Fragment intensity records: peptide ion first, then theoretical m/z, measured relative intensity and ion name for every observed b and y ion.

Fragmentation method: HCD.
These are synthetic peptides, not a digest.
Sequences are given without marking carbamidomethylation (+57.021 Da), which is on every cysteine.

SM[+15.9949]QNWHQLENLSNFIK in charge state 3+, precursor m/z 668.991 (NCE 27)
-----
- 147.113 2578 y1
- 235.075 7651 b2
- 260.197 1522 y2
- 261.158 193 y4++
- 361.216 258 y6++
- 363.133 1631 b3
- 400.661 648 b6++
- 407.265 860 y3
- 418.237 252 y7++
- 464.690 3259 b7++
- 477.176 1084 b4
- 521.232 1978 b8++
- 521.308 1070 y4
- 539.301 178 y9++
- 585.753 1560 b9++
- 603.330 374 y10++
- 608.340 6782 y5
- 642.775 1887 b10++
- 671.859 4602 y11++
- 699.317 1198 b11++
- 721.424 2722 y6
- 742.833 313 b12++
- 764.899 2874 y12++
- 799.854 323 b13++
- 800.314 1210 b6
- 821.920 4521 y13++
- 835.467 7119 y7
- 873.389 653 b14++
- 885.950 10000 y14++
- 928.373 765 b7
- 959.467 421 y15++
- 964.510 5283 y8
- 1041.457 583 b8
- 1077.594 3091 y9
- 1170.500 392 b9
- 1205.652 1462 y10
- 1342.711 510 y11
-----

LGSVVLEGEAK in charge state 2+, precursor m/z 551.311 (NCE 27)
-----
- 147.113 285 y1
- 171.113 2184 b2
- 218.150 944 y2
- 258.145 2057 b3
- 323.674 38 y6++
- 347.193 159 y3
- 357.213 1272 b4
- 373.208 516 y7++
- 404.214 1672 y4
- 422.742 150 y8++
- 456.282 920 b5
- 466.258 261 y9++
- 494.769 44 y10++
- 533.257 2639 y5
- 569.366 177 b6
- 646.341 7007 y6
- 698.408 92 b7
- 745.409 10000 y7
- 844.477 1733 y8
- 884.472 61 b9
- 931.509 2401 y9
- 955.509 36 b10
- 988.531 3423 y10
-----

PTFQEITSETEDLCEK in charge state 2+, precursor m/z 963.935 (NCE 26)
-----
- 147.113 453 y1
- 199.108 1578 b2
- 276.155 468 y2
- 346.176 1099 b3
- 436.186 2800 y3
- 474.235 3113 b4
- 549.270 1887 y4
- 603.277 6265 b5
- 664.297 1475 y5
- 716.361 5181 b6
- 791.351 531 y13++
- 793.340 1292 y6
- 817.409 2180 b7
- 864.885 1326 y14++
- 894.387 3374 y7
- 904.441 566 b8
- 1023.430 1992 y8
- 1033.484 768 b9
- 1110.462 6045 y9
- 1134.531 185 b10
- 1211.510 10000 y10
- 1263.574 316 b11
- 1324.594 4763 y11
- 1378.601 540 b12
- 1453.636 2668 y12
- 1491.685 299 b13
- 1581.695 851 y13
- 1728.763 367 y14
-----

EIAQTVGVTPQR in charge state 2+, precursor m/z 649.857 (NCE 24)
-----
- 175.119 249 y1
- 243.134 1459 b2
- 303.178 67 y2
- 314.171 613 b3
- 329.188 48 y6++
- 378.722 21 y7++
- 400.230 2852 y3
- 429.246 96 y8++
- 442.230 801 b4
- 493.275 591 y9++
- 501.278 4868 y4
- 528.793 842 y10++
- 543.277 933 b5
- 585.336 47 y11++
- 600.346 1005 y5
- 642.346 891 b6
- 657.368 10000 y6
- 699.367 296 b7
- 756.436 3716 y7
- 798.436 587 b8
- 857.484 4668 y8
- 899.483 334 b9
- 985.543 1266 y9
- 1056.580 1971 y10
- 1124.595 36 b11
-----

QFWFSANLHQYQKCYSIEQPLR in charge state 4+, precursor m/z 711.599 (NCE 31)
-----
- 175.119 4783 y1
- 193.132 305 y3++
- 257.161 482 y4++
- 276.134 4236 b2
- 288.203 358 y2
- 385.256 7466 y3
- 462.214 1414 b3
- 503.272 540 y8++
- 513.314 6313 y4
- 566.272 723 b9++
- 583.287 790 y9++
- 617.305 1420 y14+++
- 630.301 842 b10++
- 642.357 10000 y5
- 647.335 2583 y10++
- 655.000 691 y15+++
- 693.014 953 y16+++
- 711.364 7080 y11++
- 716.693 1299 y17+++
- 745.704 6382 y18+++
- 755.441 4670 y6
- 767.351 1808 b6
- 775.862 785 b12++
- 792.896 1799 y12++
- 794.727 4766 y19+++
- 842.473 8389 y7
- 856.753 1533 y20+++
- 856.925 1740 y13++
- 925.454 3340 y14++
- 981.996 961 y15++
- 1005.536 4653 y8
- 1039.018 801 y16++
- 1118.052 2098 y18++
- 1165.567 2966 y9
- 1191.587 681 y19++
- 1293.662 810 y10
-----